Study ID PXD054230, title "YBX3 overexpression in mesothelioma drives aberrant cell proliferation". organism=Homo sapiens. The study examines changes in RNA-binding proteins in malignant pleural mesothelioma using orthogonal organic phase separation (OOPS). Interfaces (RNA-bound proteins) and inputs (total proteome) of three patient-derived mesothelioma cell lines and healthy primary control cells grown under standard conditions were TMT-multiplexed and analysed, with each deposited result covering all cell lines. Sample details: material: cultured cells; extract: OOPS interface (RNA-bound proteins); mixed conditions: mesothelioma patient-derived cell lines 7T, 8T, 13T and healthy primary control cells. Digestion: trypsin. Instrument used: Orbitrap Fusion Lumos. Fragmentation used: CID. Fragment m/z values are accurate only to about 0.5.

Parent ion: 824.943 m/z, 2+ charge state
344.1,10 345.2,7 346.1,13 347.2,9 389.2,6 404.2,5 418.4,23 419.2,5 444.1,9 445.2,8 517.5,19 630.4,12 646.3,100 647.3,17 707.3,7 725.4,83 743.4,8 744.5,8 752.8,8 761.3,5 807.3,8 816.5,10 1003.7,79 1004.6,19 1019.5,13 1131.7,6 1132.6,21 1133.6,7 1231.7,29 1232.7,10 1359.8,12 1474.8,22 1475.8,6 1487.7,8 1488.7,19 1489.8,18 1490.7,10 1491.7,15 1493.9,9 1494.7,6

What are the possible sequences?
[TMTpro]-LQGERDEWRR
Probability: 0.95

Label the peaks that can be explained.
y3 517.5
y4 646.3
y9 1231.7
b1 418.4
b6 1003.7
b7 1132.6
b9 1474.8
y5-H2O 743.4
b1 isotope 419.2
y4 isotope 647.3
b6 isotope 1004.6
b7 isotope 1133.6
y9 isotope 1232.7
b9 isotope 1475.8